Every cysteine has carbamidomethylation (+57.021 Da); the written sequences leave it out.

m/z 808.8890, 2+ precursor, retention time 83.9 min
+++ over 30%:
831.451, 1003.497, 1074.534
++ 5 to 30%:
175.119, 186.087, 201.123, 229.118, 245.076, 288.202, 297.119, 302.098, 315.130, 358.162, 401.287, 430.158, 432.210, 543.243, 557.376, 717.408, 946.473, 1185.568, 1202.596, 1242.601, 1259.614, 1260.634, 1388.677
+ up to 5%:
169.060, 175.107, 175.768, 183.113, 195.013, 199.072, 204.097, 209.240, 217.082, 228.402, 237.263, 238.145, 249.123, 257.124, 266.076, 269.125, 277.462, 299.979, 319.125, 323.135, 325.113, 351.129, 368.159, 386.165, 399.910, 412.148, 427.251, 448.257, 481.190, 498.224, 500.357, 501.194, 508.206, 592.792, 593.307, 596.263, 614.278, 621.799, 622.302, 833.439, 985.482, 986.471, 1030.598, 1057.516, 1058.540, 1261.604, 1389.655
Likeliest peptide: LDEGQAGDNCGVLLR 99%
Mods: only the fixed ones | Calculated mass: 1615.7624 Da | Precursor error: +0.6 ppm | Intensity explained: 84% | Bond coverage: 13 of 14 | Protein: Elongation factor Tu (tuf, Q6MJ00) | Residues: 268-282 | Species: Bdellovibrio bacteriovorus | Observed mass: 1615.763 Da | Peptide ends: one end was not made by the enzyme
Peak annotations:
- y1, 175.119
- int(GQ), 186.087
- a2, 201.123
- int(DE-CO), 217.082
- b2, 229.118
- int(DE), 245.076
- int(GQA), 257.124
- y2, 288.202
- int(EGQ-H2O), 297.119
- int(DEG), 302.098
- int(EGQ), 315.130
- b3, 358.162
- int(EGQA), 386.165
- y3, 401.287
- int(DEGQ), 430.158
- y4, 500.357
- b5, 543.243
- y5, 557.376
- y11-H2O²⁺, 592.792
- b6-H2O, 596.263
- b6, 614.278
- y12-NH3²⁺, 621.799
- y6, 717.408
- y7, 831.451
- y8, 946.473
- y9-H2O, 985.482
- y9-NH3, 986.471
- y9, 1003.497
- y10-NH3, 1057.516
- y10, 1074.534
- y11-NH3, 1185.568
- y11, 1202.596
- y12-NH3, 1242.601
- y12, 1259.614

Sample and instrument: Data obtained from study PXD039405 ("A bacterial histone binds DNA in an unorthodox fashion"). Sample conditions: organism: Bdellovibrio bacteriovorus; material: cells; extract: whole cell extract; method: Q Exactive, HCD, 120 min gradient. Peptides were generated by digestion with trypsin. Fragmented by HCD.